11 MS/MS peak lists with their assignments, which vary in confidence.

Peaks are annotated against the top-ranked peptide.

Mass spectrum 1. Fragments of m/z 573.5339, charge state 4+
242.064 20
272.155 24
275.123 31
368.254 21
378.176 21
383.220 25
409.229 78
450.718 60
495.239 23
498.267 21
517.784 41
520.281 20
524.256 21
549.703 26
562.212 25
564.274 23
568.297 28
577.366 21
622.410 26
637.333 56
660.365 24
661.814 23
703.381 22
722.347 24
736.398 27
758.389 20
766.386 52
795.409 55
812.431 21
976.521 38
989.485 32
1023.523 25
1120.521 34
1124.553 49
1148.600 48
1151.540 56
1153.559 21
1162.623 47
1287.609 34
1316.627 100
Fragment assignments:
y(3) 409.23
b(8)^2 495.24
y(4) 524.26
b(5) 568.30
y(5) 637.33
y(6) 766.39
y(8) 976.52
b(8) 989.49
Best hit: ELT(-h2o)ELFHHYYPIEIDPHR (0.20) or ELTE(-h2o)LFHHYYPIEIDPHR (0.05) or E(-h2o)LTELFHHYYPIEIDPHR (0.05) or something else (0.70)

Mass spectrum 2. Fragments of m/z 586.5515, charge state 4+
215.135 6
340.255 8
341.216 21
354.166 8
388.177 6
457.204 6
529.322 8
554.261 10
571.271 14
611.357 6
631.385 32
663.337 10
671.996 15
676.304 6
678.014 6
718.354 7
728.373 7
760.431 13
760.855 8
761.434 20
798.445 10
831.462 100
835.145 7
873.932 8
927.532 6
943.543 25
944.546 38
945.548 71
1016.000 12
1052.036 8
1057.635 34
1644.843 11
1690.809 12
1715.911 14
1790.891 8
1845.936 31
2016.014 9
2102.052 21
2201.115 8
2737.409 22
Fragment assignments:
y(3) 341.22
y(18)^2 1016.00
y(15) 1644.84
y(16) 1715.91
y(19) 2102.05
y(20) 2201.12
Best hit: AAVAWEAGKPLSIEEIEVAPPK, carrying a calcium ion in place of two protons (+37.947 Da) at an undetermined site (0.30) or something else (0.70)

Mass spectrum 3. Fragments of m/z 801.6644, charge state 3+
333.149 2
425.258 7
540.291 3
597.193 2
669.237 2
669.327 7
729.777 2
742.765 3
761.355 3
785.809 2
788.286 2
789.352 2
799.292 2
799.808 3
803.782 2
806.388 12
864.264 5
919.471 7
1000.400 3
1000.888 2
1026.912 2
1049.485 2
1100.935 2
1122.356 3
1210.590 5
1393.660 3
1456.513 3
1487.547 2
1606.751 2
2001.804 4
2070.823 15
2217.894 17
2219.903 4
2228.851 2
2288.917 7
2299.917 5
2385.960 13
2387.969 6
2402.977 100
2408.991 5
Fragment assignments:
y(3) 425.26
y(4) 540.29
y(5) 669.33
y(13)^2 789.35
y(6) 806.39
y(7) 919.47
y(16)^2 1000.40
y(17)-18^2 1026.91
y(18)-17^2 1100.94
b(9) 1122.36
y(10) 1210.59
y(12)-17 1393.66
y(17) 2070.82
y(18) 2217.89
b(19) 2228.85
y(19) 2288.92
parent 2402.98
Best hit: NAFAC(cam)FDEEASGFIHEDHLR plus a calcium ion in place of two protons (+37.947 Da), site not determined (0.90)

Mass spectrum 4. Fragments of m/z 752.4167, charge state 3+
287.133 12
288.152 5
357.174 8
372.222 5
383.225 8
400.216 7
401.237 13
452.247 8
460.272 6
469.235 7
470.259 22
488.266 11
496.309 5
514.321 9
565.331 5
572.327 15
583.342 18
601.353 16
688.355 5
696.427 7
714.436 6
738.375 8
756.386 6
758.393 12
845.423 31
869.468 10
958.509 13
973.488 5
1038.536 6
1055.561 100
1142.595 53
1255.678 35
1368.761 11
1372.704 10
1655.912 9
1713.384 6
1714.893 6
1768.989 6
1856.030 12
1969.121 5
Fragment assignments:
b(4) 287.13
a(5) 372.22
b(5) 400.22
internal-ISIS 401.24
b(6)-18 469.24
y(4) 572.33
b(9)-18 756.39
y(6) 758.39
y(7) 845.42
b(10)-18 869.47
y(8) 958.51
y(9)-17 1038.54
y(9) 1055.56
y(10) 1142.60
y(11) 1255.68
y(12) 1368.76
y(15) 1655.91
y(16) 1768.99
y(17) 1856.03
y(18) 1969.12
Best hit: SAGAISISSLILSPLSADLFHR (0.99)

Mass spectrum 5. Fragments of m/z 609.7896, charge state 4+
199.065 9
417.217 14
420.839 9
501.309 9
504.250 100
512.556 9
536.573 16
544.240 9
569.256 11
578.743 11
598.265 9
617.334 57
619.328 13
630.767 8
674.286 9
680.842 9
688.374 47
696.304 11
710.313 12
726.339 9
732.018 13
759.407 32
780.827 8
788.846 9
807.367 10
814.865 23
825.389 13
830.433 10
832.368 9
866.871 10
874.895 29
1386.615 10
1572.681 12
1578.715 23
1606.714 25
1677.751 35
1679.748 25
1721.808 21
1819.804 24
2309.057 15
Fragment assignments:
y(3) 417.22
y(4) 504.25
y(5) 617.33
b(11)-18^2 630.77
y(6) 688.37
y(7) 759.41
y(8) 830.43
b(17)^2 874.90
a(15) 1578.72
b(15) 1606.71
b(16) 1677.75
b(18) 1819.80
Best hit: KNFESLSEAFSVASAAAALSQNR with a calcium ion in place of two protons (+37.947 Da) (unlocalised) (0.40) or something else (0.60)

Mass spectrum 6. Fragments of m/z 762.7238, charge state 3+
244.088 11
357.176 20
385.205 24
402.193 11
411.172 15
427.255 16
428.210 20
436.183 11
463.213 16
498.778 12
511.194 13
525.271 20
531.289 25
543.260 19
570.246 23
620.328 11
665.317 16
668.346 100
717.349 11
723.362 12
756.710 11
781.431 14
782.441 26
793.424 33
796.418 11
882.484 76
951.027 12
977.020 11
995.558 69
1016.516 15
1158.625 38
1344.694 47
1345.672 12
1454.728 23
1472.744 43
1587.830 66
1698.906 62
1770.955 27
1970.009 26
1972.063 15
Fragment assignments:
internal-LQN(deam) 357.18
internal-AEAL 385.21
internal-EALL 427.26
y(4) 531.29
b(7)-18 570.25
y(5) 668.35
y(6) 781.43
y(13)^2 793.42
b(9)-18 796.42
y(7) 882.48
y(17)-17^2 977.02
y(8) 995.56
y(9) 1158.63
y(11) 1344.69
y(12)-18 1454.73
y(12) 1472.74
y(14) 1698.91
y(17) 1970.01
Best hit: GTGTAEALLQN(deam)AYLTIHNELR (0.95)

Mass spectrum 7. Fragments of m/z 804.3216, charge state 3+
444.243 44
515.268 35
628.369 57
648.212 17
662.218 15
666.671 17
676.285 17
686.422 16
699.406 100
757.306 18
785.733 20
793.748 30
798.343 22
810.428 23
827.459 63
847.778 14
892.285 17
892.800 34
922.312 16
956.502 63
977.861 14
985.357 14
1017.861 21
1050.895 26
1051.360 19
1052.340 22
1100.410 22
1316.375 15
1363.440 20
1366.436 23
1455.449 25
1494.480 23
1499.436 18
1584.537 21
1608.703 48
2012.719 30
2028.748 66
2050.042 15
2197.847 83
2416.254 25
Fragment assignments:
y(4) 444.24
y(6) 628.37
y(7) 699.41
y(8)-17 810.43
y(8) 827.46
y(9) 956.50
y(18)^2 1050.90
b(10) 1051.36
b(13) 1455.45
b(14) 1584.54
y(17)-17 2012.72
y(19) 2197.85
Best hit: AAAPAPEEEM(ox)DEC(cam)EQALAAEPK with a calcium ion in place of two protons (+37.947 Da) (unlocalised) (0.25) or AAAPAP(ox)EEEMDEC(cam)EQALAAEPK with a calcium ion in place of two protons (+37.947 Da); the site is not settled (0.10) or something else (0.65)

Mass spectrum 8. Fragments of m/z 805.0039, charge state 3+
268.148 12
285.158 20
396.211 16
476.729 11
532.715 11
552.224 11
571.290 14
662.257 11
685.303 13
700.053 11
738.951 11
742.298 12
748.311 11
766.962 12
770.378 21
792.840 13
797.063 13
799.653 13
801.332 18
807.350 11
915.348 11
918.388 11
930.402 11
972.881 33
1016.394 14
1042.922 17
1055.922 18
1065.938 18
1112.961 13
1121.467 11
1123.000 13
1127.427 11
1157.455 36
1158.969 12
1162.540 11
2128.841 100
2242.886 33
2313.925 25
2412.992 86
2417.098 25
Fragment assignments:
b(3) 285.16
y(8) 915.35
y(17)^2 972.88
y(18)^2 1016.39
y(19)-18^2 1055.92
y(21)^2 1157.46
y(19) 2128.84
y(20) 2242.89
y(21) 2313.93
parent 2412.99
Best hit: VANPSGNLTDTYVQDC(cam)GDGTYK, carrying a potassium ion in place of a proton (+37.956 Da) at an undetermined site (0.40) or something else (0.60)

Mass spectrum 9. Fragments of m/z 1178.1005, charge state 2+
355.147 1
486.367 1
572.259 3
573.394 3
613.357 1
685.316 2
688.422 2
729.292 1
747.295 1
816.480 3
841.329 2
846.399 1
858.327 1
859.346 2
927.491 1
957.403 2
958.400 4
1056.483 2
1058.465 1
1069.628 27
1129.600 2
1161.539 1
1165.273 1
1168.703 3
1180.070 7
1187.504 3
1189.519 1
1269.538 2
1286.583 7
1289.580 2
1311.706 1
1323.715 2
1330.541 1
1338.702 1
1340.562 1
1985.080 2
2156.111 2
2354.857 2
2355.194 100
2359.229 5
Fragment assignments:
y(4) 486.37
y(5) 573.39
y(6) 688.42
b(7) 729.29
y(7) 816.48
b(8) 858.33
b(9) 957.40
b(10) 1056.48
y(10) 1069.63
y(11) 1168.70
b(11) 1187.50
b(12)-17 1269.54
b(12) 1286.58
y(20) 2156.11
parent 2355.19
Best hit: AQGDPMEEVVMVPGVQN(deam)SLLLK (0.95)

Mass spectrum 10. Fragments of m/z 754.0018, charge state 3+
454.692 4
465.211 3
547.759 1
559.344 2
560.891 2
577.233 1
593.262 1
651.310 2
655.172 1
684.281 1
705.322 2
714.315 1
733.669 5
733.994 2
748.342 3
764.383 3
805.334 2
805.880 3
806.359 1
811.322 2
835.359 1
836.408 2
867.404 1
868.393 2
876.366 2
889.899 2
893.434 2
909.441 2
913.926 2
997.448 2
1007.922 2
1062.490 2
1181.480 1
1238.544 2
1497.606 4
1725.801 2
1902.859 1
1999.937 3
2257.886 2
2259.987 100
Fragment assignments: nothing assigned
Best hit: no confident match

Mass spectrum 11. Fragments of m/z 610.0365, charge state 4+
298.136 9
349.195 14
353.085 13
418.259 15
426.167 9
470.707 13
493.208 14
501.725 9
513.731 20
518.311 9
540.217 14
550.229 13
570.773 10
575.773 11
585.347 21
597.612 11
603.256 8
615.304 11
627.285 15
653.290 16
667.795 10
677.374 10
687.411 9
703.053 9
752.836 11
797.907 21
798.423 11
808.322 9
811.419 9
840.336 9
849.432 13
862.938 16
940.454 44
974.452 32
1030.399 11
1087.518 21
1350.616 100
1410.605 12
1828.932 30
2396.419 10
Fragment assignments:
internal-PAE 298.14
y(3) 349.20
b(5) 585.35
y(11)^2 627.29
b(7) 811.42
b(8) 940.45
b(9) 1087.52
y(12) 1350.62
Best hit: LRFPAED(-h2o)EFPDLSSHNNHMAK (0.25) or LRFPAE(-h2o)DEFPDLSSHNNHMAK (0.15) or something else (0.60)

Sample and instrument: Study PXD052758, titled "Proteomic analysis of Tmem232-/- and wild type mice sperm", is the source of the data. The sample was prepared from Mus musculus. Proteolytic enzyme: trypsin. Run on timsTOF Pro. Where isotope peaks gave a fragment's charge, it was converted to its singly charged m/z.